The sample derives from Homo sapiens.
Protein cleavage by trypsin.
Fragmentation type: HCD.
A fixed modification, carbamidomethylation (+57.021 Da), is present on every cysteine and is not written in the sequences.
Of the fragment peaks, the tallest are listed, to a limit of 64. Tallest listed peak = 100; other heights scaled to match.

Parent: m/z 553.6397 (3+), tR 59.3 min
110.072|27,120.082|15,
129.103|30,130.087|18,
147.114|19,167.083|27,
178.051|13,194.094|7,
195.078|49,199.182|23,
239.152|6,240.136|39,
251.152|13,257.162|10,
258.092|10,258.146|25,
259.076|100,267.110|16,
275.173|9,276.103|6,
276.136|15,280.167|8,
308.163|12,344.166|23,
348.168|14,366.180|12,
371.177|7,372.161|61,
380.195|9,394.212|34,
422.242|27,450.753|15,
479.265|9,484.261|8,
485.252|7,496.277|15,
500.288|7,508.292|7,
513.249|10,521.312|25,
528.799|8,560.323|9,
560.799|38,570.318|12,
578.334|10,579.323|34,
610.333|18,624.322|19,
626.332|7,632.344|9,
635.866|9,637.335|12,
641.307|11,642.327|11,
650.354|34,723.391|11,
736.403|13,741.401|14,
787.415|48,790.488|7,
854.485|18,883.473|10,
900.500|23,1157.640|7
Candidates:
1. QM[+15.9949]LIGTVLHEVFQK 99%
Formula: C75H123N19O21S
Calculated monoisotopic mass: 1657.8862 Da
Error: +6.7 ppm
Matched intensity: 72%
Cleavages seen: 11 of 13
Protein: DNA replication ATP-dependent helicase/nuclease DNA2 (DNA2, P51530)
Species: Homo sapiens
Order not shown by the fragments: Q1-M2, G5-T6
Fragment assignments: 147.114 = y1, 275.173 = y2, 422.242 = y3, 521.312 = y4, 650.354 = y5, 787.415 = y6, 394.212 = y6(2+), 900.500 = y7, 450.753 = y7(2+), 500.288 = y8(2+), 1157.640 = y10, 579.323 = y10(2+), 635.866 = y11(2+), 276.103 = b2, 129.103 = y1-H2O, 130.087 = y1-NH3, 257.162 = y2-H2O, 258.146 = y2-NH3, 632.344 = y5-H2O, 883.473 = y7-NH3, 570.318 = y10-H2O(2+), 258.092 = b2-H2O, 259.076 = b2-NH3, 371.177 = b3-H2O, 372.161 = b3-NH3, 484.261 = b4-H2O, 642.327 = b6-H2O, 741.401 = b7-H2O, 854.485 = b8-H2O, 496.277 = b9-H2O(2+), 560.799 = b10-H2O(2+), 610.333 = b11-H2O(2+), 251.152 = internal LH, 267.110 = internal HE, 276.136 = internal FQ, 348.168 = internal HEV-H2O, 366.180 = internal HEV, 380.195 = internal LHE, 479.265 = internal VLHE, 513.249 = internal HEVF, 110.072 = Imm-H, 120.082 = Imm-F